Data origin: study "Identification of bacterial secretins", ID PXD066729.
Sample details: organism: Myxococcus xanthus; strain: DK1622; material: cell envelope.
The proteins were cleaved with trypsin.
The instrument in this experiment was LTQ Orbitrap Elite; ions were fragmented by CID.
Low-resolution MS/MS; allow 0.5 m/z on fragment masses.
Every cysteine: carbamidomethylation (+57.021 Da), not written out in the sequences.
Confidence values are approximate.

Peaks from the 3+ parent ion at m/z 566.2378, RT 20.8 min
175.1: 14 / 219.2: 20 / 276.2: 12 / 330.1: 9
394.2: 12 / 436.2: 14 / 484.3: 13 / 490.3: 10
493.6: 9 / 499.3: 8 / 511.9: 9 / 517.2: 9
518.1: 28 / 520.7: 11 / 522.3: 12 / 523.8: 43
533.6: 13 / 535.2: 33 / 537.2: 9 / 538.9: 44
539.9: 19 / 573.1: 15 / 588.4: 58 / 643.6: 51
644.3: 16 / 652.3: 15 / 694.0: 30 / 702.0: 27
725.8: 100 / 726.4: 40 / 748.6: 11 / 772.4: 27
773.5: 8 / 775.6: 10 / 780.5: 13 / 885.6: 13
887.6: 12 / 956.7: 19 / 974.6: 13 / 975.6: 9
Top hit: MVM(+31.99)QPVM(+15.99)CVHCEK
P(correct): 0.50
Also possible: M(+31.99)VMQPVM(+15.99)CVHCEK, probability 0.35
The peaks do not settle the modification site.
Protein: Molybdopterin oxidoreductase, iron-sulfur binding subunit (MXAN_6079, Q1CZF9)
Position in protein: 877-889
Observed mass: 1695.692 Da
Fragment matches (best match): y2 276.2, y3 436.2, y4 573.1, y7++ 490.3, y9++ 588.4, y10++ 652.3, b3 394.2, b4 522.3